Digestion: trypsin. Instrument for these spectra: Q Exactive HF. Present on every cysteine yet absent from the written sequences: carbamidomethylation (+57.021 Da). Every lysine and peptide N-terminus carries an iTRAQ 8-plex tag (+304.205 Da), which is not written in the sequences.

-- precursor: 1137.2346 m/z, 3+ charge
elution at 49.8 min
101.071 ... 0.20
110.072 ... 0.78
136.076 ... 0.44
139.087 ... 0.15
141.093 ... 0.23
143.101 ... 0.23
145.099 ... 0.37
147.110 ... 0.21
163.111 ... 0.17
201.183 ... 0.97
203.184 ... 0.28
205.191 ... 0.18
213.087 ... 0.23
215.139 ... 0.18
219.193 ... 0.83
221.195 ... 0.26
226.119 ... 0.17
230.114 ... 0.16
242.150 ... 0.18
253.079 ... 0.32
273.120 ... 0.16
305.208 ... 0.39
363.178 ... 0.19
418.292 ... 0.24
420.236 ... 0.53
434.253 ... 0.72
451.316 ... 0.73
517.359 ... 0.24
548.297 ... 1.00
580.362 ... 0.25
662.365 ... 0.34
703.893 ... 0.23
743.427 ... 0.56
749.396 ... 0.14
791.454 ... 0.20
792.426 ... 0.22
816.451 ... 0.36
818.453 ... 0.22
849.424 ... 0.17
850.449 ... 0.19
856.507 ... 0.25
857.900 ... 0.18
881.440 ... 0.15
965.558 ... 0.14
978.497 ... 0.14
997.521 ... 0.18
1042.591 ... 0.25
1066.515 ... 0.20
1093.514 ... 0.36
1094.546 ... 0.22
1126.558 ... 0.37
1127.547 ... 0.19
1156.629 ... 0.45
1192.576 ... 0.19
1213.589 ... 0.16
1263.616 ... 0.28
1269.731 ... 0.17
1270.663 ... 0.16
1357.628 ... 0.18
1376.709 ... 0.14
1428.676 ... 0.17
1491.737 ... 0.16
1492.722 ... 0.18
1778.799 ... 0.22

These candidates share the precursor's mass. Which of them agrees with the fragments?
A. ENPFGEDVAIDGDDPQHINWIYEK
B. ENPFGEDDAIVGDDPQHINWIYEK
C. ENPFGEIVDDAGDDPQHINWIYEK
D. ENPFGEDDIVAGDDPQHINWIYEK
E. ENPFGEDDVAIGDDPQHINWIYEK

A, peptide ENPFGEDVAIDGDDPQHINWIYEK.

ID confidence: very strong
Peak identities: {"y1": 451.316, "y2": 580.362, "y3": 743.427, "y4": 856.507, "y5": 1042.591, "y6": 1156.629, "y7": 1269.731, "y8++": 703.893, "y10++": 816.451, "b1": 434.253, "b2": 548.297, "b4": 792.426, "b6": 978.497, "b7": 1093.514, "b8": 1192.576, "b9": 1263.616, "b10": 1376.709, "b11": 1491.737, "b14": 1778.799, "b18++": 1127.547, "DP internal": 213.087, "PQ internal": 226.119, "PQH internal": 363.178, "Imm-Q": 101.071, "Imm-H": 110.072, "Imm-Y": 136.076}